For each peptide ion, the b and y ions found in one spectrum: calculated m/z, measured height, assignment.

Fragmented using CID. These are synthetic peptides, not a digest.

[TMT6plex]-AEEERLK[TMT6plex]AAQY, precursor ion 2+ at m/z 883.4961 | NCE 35
301.207:3.0 [b1]|430.250:9.0 [b2]|539.832:9.0 [y7(2+)]|559.292:13.0 [b3]|
604.353:19.0 [y8(2+)]|657.893:28.0 [b7(2+)]|668.875:11.0 [y9(2+)]|688.335:14.0 [b4]|
693.411:23.0 [b8(2+)]|728.930:21.0 [b9(2+)]|733.396:4.0 [y10(2+)]|792.959:100.0 [b10(2+)]|
809.472:9.0 [y5]|844.436:11.0 [b5]|922.556:10.0 [y6]|957.520:3.0 [b6]|
1078.657:16.0 [y7]|1207.700:15.0 [y8]|1314.778:2.0 [b7]|1336.742:7.0 [y9]|
1456.852:2.0 [b9]|1465.785:3.0 [y10]

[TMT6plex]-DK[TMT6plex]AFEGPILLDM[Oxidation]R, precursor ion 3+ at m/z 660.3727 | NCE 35
322.154:10.0 [y2]|345.197:1.0 [b1]|387.250:1.0 [b3(2+)]|460.784:2.0 [b4(2+)]|
525.305:6.0 [b5(2+)]|553.816:3.0 [b6(2+)]|602.342:2.0 [b7(2+)]|639.332:100.0 [y11(2+)]|
715.426:7.0 [b9(2+)]|771.968:4.0 [b10(2+)]|773.492:2.0 [b3]|829.482:75.0 [b11(2+)]|
930.508:1.0 [y8]|1049.603:2.0 [b5]|1106.625:1.0 [b6]

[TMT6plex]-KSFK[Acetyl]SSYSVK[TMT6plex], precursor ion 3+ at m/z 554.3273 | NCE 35
223.152:1.0 [b2(2+)]|281.692:1.0 [y3(2+)]|358.265:2.0 [b1]|363.223:5.0 [y4(2+)]|
376.276:100.0 [y1]|381.739:17.0 [b4(2+)]|406.739:4.0 [y5(2+)]|425.255:13.0 [b5(2+)]|
445.297:4.0 [b2]|450.255:11.0 [y6(2+)]|468.771:23.0 [b6(2+)]|475.344:41.0 [y2]|
535.308:16.0 [y7(2+)]|562.376:78.0 [y3]|592.366:4.0 [b3]|593.819:40.0 [b8(2+)]|
608.842:3.0 [y8(2+)]|643.353:58.0 [b9(2+)]|652.358:2.0 [y9(2+)]|725.440:22.0 [y4]|
762.471:8.0 [b4]|812.472:8.0 [y5]|849.503:5.0 [b5]|899.504:12.0 [y6]|
936.535:2.0 [b6]

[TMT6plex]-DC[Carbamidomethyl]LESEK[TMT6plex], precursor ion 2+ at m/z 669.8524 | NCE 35
345.197:46.0 [b1]|376.276:58.0 [y1]|497.757:1.0 [y6(2+)]|505.318:55.0 [y2]|
592.350:100.0 [y3]|618.312:34.0 [b3]|721.393:45.0 [y4]|747.354:84.0 [b4]|
834.477:51.0 [y5]|963.429:48.0 [b6]|994.508:61.0 [y6]

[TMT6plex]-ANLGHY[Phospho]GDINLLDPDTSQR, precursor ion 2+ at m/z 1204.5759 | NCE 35
415.250:2.0 [b2]|491.257:26.0 [y4]|528.334:2.0 [b3]|585.356:3.0 [b4]|
703.337:100.0 [y6]|722.415:3.0 [b5]|818.364:7.0 [y7]|843.872:4.0 [y14(2+)]|
931.448:3.0 [y8]|959.451:2.0 [b15(2+)]|965.444:3.0 [b6]|1022.466:1.0 [b7]|
1044.532:3.0 [y9]|1054.476:2.0 [y18(2+)]|1137.493:22.0 [b8]|1158.575:7.0 [y10]|
1250.577:4.0 [b9]|1271.659:17.0 [y11]|1364.620:3.0 [b10]|1443.707:3.0 [y13]|
1477.704:4.0 [b11]|1590.788:11.0 [b12]|1686.737:2.0 [y14]|1705.815:89.0 [b13]|
1823.796:2.0 [y15]|1880.818:2.0 [y16]|1917.895:7.0 [b15]

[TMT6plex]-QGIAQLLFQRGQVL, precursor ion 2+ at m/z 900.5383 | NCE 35
358.229:16.0 [b1]|359.229:3.0 [y3]|415.250:21.0 [b2]|416.250:4.0 [y4]|
528.334:27.0 [b3]|572.352:6.0 [y5]|599.371:20.0 [b4]|693.417:28.0 [y12(2+)]|
700.410:13.0 [y6]|721.427:8.0 [b11(2+)]|727.430:35.0 [b5]|785.457:100.0 [b12(2+)]|
834.991:72.0 [b13(2+)]|840.514:38.0 [b6]|847.478:29.0 [y7]|953.598:36.0 [b7]|
960.562:23.0 [y8]|1073.647:20.0 [y9]|1100.667:16.0 [b8]|1201.705:18.0 [y10]|
1228.725:11.0 [b9]|1272.742:35.0 [y11]|1384.826:2.0 [b10]|1385.826:6.0 [y12]|
1441.848:1.0 [b11]|1442.848:28.0 [y13]|1569.906:1.0 [b12]

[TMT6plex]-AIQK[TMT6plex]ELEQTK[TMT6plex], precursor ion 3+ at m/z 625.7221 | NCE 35
301.207:16.3 [b1]|376.276:20.9 [y1]|414.291:11.6 [b2]|450.308:18.6 [b4(2+)]|
477.323:23.3 [y2]|514.829:100.0 [b5(2+)]|542.350:11.6 [b3]|571.371:55.8 [b6(2+)]|
605.382:46.5 [y3]|635.892:34.9 [b7(2+)]|667.408:16.3 [y7(2+)]|699.922:20.9 [b8(2+)]|
731.438:23.3 [y8(2+)]|734.425:30.2 [y4]|750.445:16.3 [b9(2+)]|787.980:46.5 [y9(2+)]|
847.509:23.3 [y5]|976.551:7.0 [y6]|1270.777:2.3 [b7]

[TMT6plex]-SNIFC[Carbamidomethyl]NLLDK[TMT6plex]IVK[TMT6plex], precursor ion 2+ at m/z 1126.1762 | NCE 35
376.276:11.0 [y1]|431.245:10.0 [b2]|475.344:13.0 [y2]|544.329:11.0 [b3]|
587.402:1.0 [y6(2+)]|588.428:7.0 [y3]|691.398:10.0 [b4]|700.966:2.0 [y8(2+)]|
780.981:3.0 [y9(2+)]|832.466:14.0 [b10(2+)]|851.428:7.0 [b5]|854.515:6.0 [y10(2+)]|
889.008:21.0 [b11(2+)]|911.057:3.0 [y11(2+)]|938.542:35.0 [b12(2+)]|945.686:96.0 [y4]|
965.471:10.0 [b6]|968.079:5.0 [y12(2+)]|1060.713:13.0 [y5]|1078.555:19.0 [b7]|
1173.797:9.0 [y6]|1191.639:11.0 [b8]|1286.881:5.0 [y7]|1306.666:100.0 [b9]|
1400.924:11.0 [y8]|1560.955:14.0 [y9]|1663.924:8.0 [b10]|1708.023:16.0 [y10]|
1777.008:13.0 [b11]|1821.107:3.0 [y11]|1876.077:22.0 [b12]|1935.150:3.0 [y12]

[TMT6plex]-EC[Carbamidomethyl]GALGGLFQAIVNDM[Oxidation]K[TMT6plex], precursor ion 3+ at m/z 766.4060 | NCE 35
359.213:2.1 [b1]|376.276:42.5 [y1]|426.228:8.5 [y5(2+)]|482.770:6.4 [y6(2+)]|
518.289:10.6 [y7(2+)]|519.243:17.0 [b2]|523.311:17.0 [y2]|576.265:4.3 [b3]|
582.318:4.3 [y8(2+)]|638.338:27.7 [y3]|647.302:12.8 [b4]|655.852:8.5 [y9(2+)]|
712.394:27.7 [y10(2+)]|740.905:10.6 [y11(2+)]|752.381:100.0 [y4]|760.386:8.5 [b5]|
817.408:6.4 [b6]|825.958:2.1 [y13(2+)]|851.449:61.7 [y5]|861.477:2.1 [y14(2+)]|
874.429:10.6 [b7]|889.987:2.1 [y15(2+)]|964.534:21.3 [y6]|970.003:6.4 [y16(2+)]|
987.513:23.4 [b8]|1035.571:12.8 [y7]|1134.582:10.6 [b9]|1163.629:4.3 [y8]|
1262.640:6.4 [b10]|1333.677:10.6 [b11]|1446.761:6.4 [b12]|1545.830:2.1 [b13]